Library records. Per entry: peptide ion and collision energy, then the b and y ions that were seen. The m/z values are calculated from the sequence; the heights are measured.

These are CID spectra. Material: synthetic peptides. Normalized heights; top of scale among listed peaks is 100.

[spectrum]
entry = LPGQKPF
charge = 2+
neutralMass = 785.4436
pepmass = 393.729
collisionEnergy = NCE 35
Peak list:
337.187		100 (y(6)^2+)
576.314		18 (y(5))
673.367		12 (y(6))
211.144		5 (b(2))
263.139		3 (y(2))
524.319		2 (b(5))
311.190		1 (b(6)^2+)

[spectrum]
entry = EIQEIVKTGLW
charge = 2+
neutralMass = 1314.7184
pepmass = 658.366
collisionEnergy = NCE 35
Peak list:
1111.636		100 (b(10))
604.345		77 (y(5))
703.414		67 (y(6))
556.322		45 (b(10)^2+)
613.319		44 (b(5))
205.097		43 (y(1))
712.388		33 (b(6))
537.303		31 (y(9)^2+)
476.250		25 (y(4))
945.540		20 (y(8))
500.235		17 (b(4))
816.498		17 (y(7))
941.530		17 (b(8))
1073.599		15 (y(9))
998.552		8 (b(9))
243.134		7 (b(2))
352.211		7 (y(6)^2+)
371.193		7 (b(3))
375.203		5 (y(3))
840.483		5 (b(7))
318.181		4 (y(2))
471.269		4 (b(8)^2+)
408.753		3 (y(7)^2+)
593.845		3 (y(10)^2+)

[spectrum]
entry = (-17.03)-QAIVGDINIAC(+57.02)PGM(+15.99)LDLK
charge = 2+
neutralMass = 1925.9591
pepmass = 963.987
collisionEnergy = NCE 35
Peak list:
907.488		100 (b(9))
789.417		99 (y(7))
949.448		60 (y(8))
1020.485		55 (y(9))
908.471		31 (y(17)^2+)
978.525		25 (b(10))
816.410		22 (y(15)^2+)
1247.612		22 (y(11))
1138.556		18 (b(11))
567.277		16 (b(6))
680.361		16 (b(7))
510.746		11 (y(9)^2+)
1133.569		10 (y(10))
766.876		8 (y(14)^2+)
794.404		8 (b(8))
395.229		4 (b(4))
488.308		4 (y(4))
692.365		4 (y(6))
872.952		4 (y(16)^2+)
1360.696		4 (y(12))
1439.666		4 (b(14))
1780.861		4 (b(17))
375.224		3 (y(3))
635.343		3 (y(5))
1532.745		3 (y(14))
1552.750		3 (b(15))
452.250		2 (b(5))
624.310		2 (y(11)^2+)
1667.777		2 (b(16))
738.365		1 (y(13)^2+)
1235.609		1 (b(12))
1475.723		1 (y(13))

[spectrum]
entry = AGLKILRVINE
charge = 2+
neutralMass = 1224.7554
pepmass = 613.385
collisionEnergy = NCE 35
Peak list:
856.525		100 (y(7))
743.441		88 (y(6))
539.858		68 (b(10)^2+)
483.329		52 (b(5))
577.866		49 (y(10)^2+)
492.814		44 (y(8)^2+)
964.667		43 (b(9))
596.413		35 (b(6))
549.356		33 (y(9)^2+)
482.837		28 (b(9)^2+)
630.357		26 (y(5))
851.583		19 (b(8))
984.620		16 (y(8))
752.514		13 (b(7))
262.103		11 (y(2))
426.295		11 (b(8)^2+)
370.245		10 (b(4))
242.150		9 (b(3))
474.256		8 (y(4))
376.761		6 (b(7)^2+)
1078.709		4 (b(10))
375.187		3 (y(3))
372.224		2 (y(6)^2+)
428.766		2 (y(7)^2+)
1097.704		1 (y(9))

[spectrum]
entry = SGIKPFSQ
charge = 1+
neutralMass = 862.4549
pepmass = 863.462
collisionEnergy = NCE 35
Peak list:
478.230		100 (y(4))
717.393		47 (b(7))
606.325		27 (y(5))
630.361		19 (b(6))
719.409		5 (y(6))
381.177		3 (y(3))
386.240		3 (b(4))
483.293		3 (b(5))
258.145		2 (b(3))